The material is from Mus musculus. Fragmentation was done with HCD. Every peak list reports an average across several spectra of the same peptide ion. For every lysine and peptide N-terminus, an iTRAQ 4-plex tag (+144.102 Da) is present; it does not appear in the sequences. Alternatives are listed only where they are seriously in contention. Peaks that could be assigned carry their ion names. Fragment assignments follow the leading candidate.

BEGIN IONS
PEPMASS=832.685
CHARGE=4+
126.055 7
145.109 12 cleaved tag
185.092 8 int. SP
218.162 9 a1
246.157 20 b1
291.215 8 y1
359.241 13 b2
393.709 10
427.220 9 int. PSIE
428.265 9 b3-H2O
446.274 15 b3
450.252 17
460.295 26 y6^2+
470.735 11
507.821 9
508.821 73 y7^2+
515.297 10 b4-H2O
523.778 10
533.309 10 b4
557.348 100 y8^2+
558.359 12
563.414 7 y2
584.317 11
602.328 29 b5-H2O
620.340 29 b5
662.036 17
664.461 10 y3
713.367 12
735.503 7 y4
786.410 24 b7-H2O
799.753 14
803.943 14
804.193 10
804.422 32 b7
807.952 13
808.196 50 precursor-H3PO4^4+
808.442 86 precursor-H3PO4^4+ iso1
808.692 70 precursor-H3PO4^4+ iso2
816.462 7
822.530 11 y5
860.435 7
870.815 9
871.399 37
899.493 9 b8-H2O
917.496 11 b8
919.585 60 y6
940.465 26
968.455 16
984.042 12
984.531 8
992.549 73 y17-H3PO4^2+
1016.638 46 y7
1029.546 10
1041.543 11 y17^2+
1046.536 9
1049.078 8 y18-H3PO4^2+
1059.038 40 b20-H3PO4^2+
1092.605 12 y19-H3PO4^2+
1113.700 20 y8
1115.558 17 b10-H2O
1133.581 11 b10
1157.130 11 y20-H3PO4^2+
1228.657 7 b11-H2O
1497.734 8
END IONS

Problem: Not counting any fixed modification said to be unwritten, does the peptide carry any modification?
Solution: Yes. Modification(s): phosphorylation on S20.

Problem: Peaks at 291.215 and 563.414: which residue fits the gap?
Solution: Difference 272.199, in line with lysine (K) with an iTRAQ 4-plex tag (residue mass 272.197).

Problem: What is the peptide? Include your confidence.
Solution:
1. TISSSPSIESLPGGREFTGS[Phospho]PPPSATKK [0.95]